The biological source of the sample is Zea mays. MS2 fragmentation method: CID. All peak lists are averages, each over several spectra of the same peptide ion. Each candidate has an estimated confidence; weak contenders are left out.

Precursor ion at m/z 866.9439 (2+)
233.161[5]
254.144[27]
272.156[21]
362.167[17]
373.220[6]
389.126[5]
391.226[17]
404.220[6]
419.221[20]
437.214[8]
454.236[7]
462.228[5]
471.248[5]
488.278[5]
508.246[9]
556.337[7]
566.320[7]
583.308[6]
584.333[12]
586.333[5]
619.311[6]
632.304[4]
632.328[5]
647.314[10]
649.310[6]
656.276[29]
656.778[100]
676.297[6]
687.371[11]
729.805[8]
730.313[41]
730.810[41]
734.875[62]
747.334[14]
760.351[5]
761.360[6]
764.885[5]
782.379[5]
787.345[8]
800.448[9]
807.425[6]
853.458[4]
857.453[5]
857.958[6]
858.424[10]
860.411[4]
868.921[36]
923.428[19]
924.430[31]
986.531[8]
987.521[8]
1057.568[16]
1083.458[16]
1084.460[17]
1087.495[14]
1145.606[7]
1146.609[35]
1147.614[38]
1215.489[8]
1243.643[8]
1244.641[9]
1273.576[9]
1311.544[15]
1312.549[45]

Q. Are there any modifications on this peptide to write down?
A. No, there is none to report.

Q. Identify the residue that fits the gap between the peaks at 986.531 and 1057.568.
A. The distance between the peaks is 71.037, which fits the residue mass of alanine (A), 71.037.

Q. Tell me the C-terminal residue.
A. That is arginine (R).

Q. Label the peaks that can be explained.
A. y12^2 (734.875) | b6-NH3 (730.313) | b3 (362.167) | y9 (1057.568) | b6 (747.334) | y6 (687.371) | p-NH3^2 (858.424) | y10 isotope (1244.641) | y7 (800.448) | y8 (986.531) | y8 isotope (987.521) | y10 (1243.643) | b5 (676.297) | internal-PQWAWL (782.379) | y4-NH3 (471.248) | y4 (488.278)

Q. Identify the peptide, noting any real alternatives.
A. YTPQWAWLQAELAR - 0.99

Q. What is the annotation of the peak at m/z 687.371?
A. It is y6 at m/z 687.371: the last 6 residues (QAELAR), charge 1+.

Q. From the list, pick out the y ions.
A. y4, y6, y7, y8, y9, y10 and y12.

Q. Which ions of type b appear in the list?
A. b3, b5 and b6.